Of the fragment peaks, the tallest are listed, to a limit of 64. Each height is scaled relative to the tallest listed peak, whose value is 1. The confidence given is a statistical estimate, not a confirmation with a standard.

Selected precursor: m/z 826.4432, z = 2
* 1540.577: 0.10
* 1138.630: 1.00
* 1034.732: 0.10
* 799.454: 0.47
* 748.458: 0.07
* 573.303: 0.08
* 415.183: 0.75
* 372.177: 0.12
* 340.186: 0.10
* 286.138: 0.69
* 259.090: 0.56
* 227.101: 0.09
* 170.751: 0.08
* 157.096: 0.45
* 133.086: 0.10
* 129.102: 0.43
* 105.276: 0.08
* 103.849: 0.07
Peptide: [Carbamyl]-IEEVPELPLVVEDK (toss-up, 40%)
Assignments:
* 1540.577: 0.10 (?)
* 1138.630: 1.00 (y(10))
* 1034.732: 0.10 (?)
* 799.454: 0.47 (y(7))
* 748.458: 0.07 (?)
* 573.303: 0.08 (?)
* 415.183: 0.75 (b(3))
* 372.177: 0.12 (?)
* 340.186: 0.10 (internal PEL)
* 286.138: 0.69 (b(2))
* 259.090: 0.56 (internal EE)
* 227.101: 0.09 (internal PE)
* 170.751: 0.08 (?)
* 157.096: 0.45 (b(1))
* 133.086: 0.10 (?)
* 129.102: 0.43 (a(1))
* 105.276: 0.08 (?)
* 103.849: 0.07 (?)

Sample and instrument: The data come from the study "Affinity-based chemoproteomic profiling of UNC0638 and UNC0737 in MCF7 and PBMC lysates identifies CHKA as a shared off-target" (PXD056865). Origin (species): Homo sapiens. Sample conditions: strain: peripheral blood mononuclear cells; material: whole cell lysate; extract: affinity pull-down on immobilised UNC0965 (biotinylated UNC0638). Peptides were generated by digestion with trypsin. The instrument in this experiment was Q Exactive. The software merged each recognised isotope cluster into one peak at charge 1.